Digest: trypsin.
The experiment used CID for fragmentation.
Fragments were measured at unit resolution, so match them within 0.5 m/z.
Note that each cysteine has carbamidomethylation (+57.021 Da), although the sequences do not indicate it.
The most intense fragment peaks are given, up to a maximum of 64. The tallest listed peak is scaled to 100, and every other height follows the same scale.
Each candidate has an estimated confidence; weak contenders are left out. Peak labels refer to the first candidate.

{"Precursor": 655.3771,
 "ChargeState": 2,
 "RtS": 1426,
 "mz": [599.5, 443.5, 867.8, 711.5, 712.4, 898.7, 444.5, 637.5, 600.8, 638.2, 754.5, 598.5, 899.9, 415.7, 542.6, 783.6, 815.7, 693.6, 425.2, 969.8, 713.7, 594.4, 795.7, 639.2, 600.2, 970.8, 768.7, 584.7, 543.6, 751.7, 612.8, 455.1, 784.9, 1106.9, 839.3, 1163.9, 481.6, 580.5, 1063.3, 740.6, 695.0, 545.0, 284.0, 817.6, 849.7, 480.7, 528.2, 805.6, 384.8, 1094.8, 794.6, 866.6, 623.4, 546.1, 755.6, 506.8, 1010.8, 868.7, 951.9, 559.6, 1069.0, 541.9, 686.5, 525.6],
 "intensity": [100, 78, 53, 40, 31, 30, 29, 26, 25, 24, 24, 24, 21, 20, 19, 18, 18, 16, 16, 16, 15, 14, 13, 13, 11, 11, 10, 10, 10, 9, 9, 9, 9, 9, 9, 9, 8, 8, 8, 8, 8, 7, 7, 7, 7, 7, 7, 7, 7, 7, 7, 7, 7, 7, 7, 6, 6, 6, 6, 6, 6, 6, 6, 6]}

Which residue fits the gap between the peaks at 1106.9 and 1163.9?
For a gap of 57.0, the match is glycine (G), with residue mass 57.0.

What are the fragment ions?
443.5 (y5), 542.6 (y6), 599.5 (y7), 783.6 (y9), 898.7 (y10), 969.8 (y11), 1069.0 (y12), 598.5 (b7), 711.5 (b8), 768.7 (b9), 867.8 (b10), 1106.9 (b13), 1163.9 (b14), 525.6 (y6-NH3), 580.5 (b7-H2O), 693.6 (b8-H2O), 849.7 (b10-H2O), 740.6 (a9), 444.5 (y5 iso1), 868.7 (b10 iso1), 970.8 (y11 iso1)

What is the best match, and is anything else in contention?
IGAVADALGVPAAGK (prob. 99%)

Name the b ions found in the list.
b7, b8, b9, b10, b13 and b14.

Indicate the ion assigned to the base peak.
The ion y7 accounts for m/z 599.5: the last 7 residues (GVPAAGK), charge 1+.